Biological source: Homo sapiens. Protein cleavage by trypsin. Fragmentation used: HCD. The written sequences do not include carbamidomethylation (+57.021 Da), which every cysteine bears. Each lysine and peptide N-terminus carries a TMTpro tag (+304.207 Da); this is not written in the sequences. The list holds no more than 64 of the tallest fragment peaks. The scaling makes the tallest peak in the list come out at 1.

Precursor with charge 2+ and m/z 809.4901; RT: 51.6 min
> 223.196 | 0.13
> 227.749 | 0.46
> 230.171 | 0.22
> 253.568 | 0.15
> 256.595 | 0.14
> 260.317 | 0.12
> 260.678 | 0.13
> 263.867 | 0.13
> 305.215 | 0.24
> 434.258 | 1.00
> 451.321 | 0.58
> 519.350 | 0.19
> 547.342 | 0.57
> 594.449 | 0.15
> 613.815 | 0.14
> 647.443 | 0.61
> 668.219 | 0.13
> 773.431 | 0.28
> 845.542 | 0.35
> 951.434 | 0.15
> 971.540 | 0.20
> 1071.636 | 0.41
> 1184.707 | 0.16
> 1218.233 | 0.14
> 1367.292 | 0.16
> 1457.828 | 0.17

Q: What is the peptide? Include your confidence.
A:
  ELPEPTPVK [99%]

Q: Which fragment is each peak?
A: tag ion (305.215) | b_1+ (434.258) | y_1+ (451.321) | a_2+ (519.350) | b_2+ (547.342) | y_3+ (647.443) | b_4+ (773.431) | y_5+ (845.542) | b_6+ (971.540) | y_7+ (1071.636)